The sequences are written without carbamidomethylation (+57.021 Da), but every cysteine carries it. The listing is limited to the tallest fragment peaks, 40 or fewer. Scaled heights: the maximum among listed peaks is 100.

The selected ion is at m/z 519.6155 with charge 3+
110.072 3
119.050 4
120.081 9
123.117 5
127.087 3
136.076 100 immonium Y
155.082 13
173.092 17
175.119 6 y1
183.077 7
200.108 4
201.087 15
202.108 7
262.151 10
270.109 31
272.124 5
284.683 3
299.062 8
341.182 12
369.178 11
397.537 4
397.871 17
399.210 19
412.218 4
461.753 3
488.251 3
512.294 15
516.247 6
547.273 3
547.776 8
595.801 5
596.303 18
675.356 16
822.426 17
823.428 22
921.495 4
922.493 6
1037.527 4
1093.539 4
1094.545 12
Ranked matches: {"TELKDYLKEYVR": "low, 60%"}
Precursor neutral mass: 1555.825 Da

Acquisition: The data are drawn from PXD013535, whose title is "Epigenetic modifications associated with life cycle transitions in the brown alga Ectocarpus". Organism(s): Ectocarpus siliculosus. Experimental condition: strain: Ec32; material: histones from isolated nuclei; extract: acid-extracted histones, SDS-PAGE gel band, protease digest. Enzyme: trypsin. The fragmentation method was HCD, and the measurements were made on Q Exactive HF-X.